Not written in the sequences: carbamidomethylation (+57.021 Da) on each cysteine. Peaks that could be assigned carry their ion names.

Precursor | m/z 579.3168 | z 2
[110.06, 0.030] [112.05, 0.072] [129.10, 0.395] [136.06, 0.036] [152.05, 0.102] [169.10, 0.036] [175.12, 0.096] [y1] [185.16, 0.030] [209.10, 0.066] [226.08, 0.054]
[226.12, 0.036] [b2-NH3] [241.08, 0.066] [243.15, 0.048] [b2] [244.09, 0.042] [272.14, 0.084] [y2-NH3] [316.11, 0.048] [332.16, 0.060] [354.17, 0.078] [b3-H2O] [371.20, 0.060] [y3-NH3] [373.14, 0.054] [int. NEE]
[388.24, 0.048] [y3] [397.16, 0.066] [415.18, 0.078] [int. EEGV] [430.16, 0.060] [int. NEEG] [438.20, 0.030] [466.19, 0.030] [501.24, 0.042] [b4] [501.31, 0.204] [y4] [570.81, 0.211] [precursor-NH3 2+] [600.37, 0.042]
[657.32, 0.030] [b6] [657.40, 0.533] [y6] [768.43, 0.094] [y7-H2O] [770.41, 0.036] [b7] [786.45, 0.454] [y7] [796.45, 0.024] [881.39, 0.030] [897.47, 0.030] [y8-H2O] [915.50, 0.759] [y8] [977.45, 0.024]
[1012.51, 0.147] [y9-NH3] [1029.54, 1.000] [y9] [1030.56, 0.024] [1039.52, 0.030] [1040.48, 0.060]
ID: KNEEGVIVNR (confidence 0.99)
Formula: C48H84N16O17; Calculated monoisotopic mass: 1156.6200 Da; Intensity explained: 75%; Bonds covered: 7 of 9; Measured neutral mass: 1156.619 Da; Order not shown by the fragments: G5-V6, V8-N9

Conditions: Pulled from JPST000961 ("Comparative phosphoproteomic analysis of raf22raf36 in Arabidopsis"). Organism: Arabidopsis thaliana. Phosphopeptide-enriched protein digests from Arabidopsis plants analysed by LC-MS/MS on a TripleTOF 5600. The digesting enzyme was trypsin. Run on TripleTOF 5600.